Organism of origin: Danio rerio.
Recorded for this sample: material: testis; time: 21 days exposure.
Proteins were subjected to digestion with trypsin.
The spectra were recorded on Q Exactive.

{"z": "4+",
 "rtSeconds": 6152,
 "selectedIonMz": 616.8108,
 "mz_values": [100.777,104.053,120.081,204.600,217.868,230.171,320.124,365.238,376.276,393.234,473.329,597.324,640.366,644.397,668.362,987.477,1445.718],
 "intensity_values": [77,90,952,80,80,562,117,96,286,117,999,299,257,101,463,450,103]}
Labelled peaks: {"376.276": "y1", "473.329": "y2", "644.397": "y4", "393.234": "b1", "597.324": "b3", "668.362": "b4", "987.477": "b7", "365.238": "a1", "640.366": "a4", "320.124": "int(FGD)", "104.053": "immonium M", "120.081": "immonium F", "230.171": "tag ion"}
Likeliest peptide: (+229.16)-YFGAFGDLSC(+57.02)ASAIMGNPK(+229.16), 90%
Monoisotopic mass: 2463.2332 Da
Backbone bonds with an ion: 7 of 18
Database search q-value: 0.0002
Protein: Hemoglobin, beta adult 2 (hbba2, Q6ZM12)
Location: 42-60
Organism: Danio rerio
Order not shown by the fragments: F2-G3, F5-D7, L8-M15, G16-N17